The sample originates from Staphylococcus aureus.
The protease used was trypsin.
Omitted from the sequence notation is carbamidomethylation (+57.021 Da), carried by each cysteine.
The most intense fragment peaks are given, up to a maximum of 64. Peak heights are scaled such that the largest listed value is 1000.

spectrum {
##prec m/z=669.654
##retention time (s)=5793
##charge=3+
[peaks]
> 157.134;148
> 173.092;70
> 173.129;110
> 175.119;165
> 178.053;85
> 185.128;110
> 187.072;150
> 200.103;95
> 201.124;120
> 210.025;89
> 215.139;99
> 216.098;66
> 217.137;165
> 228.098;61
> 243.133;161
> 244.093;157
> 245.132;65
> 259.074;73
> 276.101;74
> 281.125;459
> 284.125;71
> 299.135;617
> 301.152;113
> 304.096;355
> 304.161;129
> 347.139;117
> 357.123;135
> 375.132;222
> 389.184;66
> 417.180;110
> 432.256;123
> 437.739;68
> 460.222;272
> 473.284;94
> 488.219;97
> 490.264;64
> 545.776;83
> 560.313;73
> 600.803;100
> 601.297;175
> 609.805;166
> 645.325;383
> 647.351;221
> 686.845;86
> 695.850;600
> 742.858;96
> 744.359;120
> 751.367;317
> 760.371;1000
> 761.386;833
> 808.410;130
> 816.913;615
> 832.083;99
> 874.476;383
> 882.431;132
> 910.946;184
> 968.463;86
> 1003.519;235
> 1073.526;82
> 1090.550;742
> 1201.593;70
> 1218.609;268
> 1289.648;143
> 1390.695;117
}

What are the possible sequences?
AN[Deamidated]GMIETAQSEINSQKER [confident, 98%]

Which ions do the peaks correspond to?
m/z 173.092: int(TA)
m/z 175.119: y1
m/z 187.072: b2
m/z 200.103: int(AQ)
m/z 215.139: int(IE-CO)
m/z 216.098: a3
m/z 217.137: int(MI-CO)
m/z 243.133: int(IE)
m/z 244.093: b3
m/z 245.132: int(MI)
m/z 301.152: int(TAQ)
m/z 304.096: int(N[Deamidated]GM)
m/z 304.161: y2
m/z 347.139: a4
m/z 357.123: b4-H2O
m/z 375.132: b4
m/z 417.180: int(N[Deamidated]GMI)
m/z 432.256: y3
m/z 437.739: y7++
m/z 460.222: a5
m/z 488.219: b5
m/z 545.776: y9++
m/z 560.313: y4
m/z 600.803: y10-H2O++
m/z 601.297: y10-NH3++
m/z 609.805: y10++
m/z 645.325: y11++
m/z 647.351: y5
m/z 686.845: y12-H2O++
m/z 695.850: y12++
m/z 744.359: y6-NH3
m/z 751.367: y13-H2O++
m/z 760.371: y13++
m/z 761.386: y6
m/z 808.410: y14-NH3++
m/z 816.913: y14++
m/z 874.476: y7
m/z 882.431: y15++
m/z 910.946: y16++
m/z 968.463: y17++
m/z 1003.519: y8
m/z 1073.526: y9-NH3
m/z 1090.550: y9
m/z 1201.593: y10-NH3
m/z 1218.609: y10
m/z 1289.648: y11
m/z 1390.695: y12

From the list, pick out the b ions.
b2, b3, b4 and b5.